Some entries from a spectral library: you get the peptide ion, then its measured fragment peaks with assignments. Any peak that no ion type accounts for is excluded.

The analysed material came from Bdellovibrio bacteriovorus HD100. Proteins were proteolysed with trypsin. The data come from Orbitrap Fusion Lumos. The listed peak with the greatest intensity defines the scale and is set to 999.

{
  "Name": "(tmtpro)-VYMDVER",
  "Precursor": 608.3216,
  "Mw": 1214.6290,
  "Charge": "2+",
  "msms": [[175.119, 454, "y1+"], [287.135, 86, "y2-NH3+"], [304.161, 79, "y2+"], [305.214, 91, "whole tag"], [346.143, 17, "internal MDV"], [376.287, 119, "a1+"], [386.202, 49, "y3-NH3+"], [403.229, 999, "y3+"], [404.282, 332, "b1+"], [410.137, 117, "internal YMD"], [475.185, 15, "internal MDVE"], [501.229, 45, "y4-NH3+"], [509.205, 36, "internal YMDV"], [518.255, 52, "y4+"], [539.347, 16, "a2+"], [567.346, 240, "b2+"], [599.316, 25, "prec-H2O++"], [632.271, 20, "y5-NH3+"], [649.297, 42, "y5+"], [698.386, 101, "b3+"], [795.331, 47, "y6-NH3+"], [812.359, 189, "y6+"], [813.413, 725, "b4+"], [884.485, 20, "a5+"], [912.481, 97, "b5+"]]
}
Estimated confidence: 99%

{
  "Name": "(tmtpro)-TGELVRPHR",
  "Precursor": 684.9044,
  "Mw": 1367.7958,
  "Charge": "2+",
  "msms": [[175.119, 159, "y1+"], [389.245, 17, "y6++"], [392.201, 25, "y3-NH3+"], [406.263, 57, "b1+"], [409.230, 142, "y3+"], [480.795, 49, "b6++"], [565.333, 16, "y4+"], [592.325, 71, "b3+"], [597.848, 77, "b8++"], [675.900, 167, "prec-H2O++"], [676.391, 999, "prec-NH3++"], [705.409, 48, "b4+"], [777.483, 56, "y6+"], [804.481, 52, "b5+"], [932.587, 25, "a6+"], [943.557, 25, "b6-NH3+"], [946.521, 12, "y8-NH3+"], [960.580, 85, "b6+"], [963.547, 30, "y8+"]]
}
Estimated confidence: 99%